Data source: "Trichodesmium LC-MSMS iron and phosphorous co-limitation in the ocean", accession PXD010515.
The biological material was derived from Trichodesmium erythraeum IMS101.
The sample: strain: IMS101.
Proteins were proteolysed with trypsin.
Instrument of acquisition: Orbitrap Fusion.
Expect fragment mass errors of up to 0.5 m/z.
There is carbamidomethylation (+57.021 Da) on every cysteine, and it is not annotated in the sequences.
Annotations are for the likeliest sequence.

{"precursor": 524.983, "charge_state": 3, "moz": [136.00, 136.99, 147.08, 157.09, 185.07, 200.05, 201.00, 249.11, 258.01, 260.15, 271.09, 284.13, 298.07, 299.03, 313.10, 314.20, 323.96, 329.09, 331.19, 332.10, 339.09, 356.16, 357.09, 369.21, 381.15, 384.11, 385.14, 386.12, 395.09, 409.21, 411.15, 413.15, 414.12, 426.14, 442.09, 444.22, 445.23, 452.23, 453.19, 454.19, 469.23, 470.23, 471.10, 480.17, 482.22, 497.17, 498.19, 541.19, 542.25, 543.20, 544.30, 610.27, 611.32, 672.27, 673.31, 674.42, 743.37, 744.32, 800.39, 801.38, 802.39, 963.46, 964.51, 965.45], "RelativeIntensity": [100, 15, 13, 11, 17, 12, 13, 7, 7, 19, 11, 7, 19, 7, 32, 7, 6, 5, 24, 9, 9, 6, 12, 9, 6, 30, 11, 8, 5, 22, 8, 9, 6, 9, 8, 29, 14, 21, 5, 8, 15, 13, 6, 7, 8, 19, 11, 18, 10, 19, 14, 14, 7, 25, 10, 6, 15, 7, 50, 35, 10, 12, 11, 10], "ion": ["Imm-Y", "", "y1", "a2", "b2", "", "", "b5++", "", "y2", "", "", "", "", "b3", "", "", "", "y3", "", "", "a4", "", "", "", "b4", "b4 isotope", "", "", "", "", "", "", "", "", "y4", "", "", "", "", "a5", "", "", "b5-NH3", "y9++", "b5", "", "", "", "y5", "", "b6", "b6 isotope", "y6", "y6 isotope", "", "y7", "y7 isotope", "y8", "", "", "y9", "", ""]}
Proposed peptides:
1. LAQALLYGAEVLAIK 0.99
Modifications: none | Elemental formula: C74H125N17O20 | Monoisotopic mass: 1571.9287 Da | Explained intensity: 55% | Bond coverage: 13 of 14 | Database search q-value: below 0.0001 | Protein: Threonine synthase (Tery_0140, Q11A39) | Location: 137-151 | Neutral mass: 1571.927 Da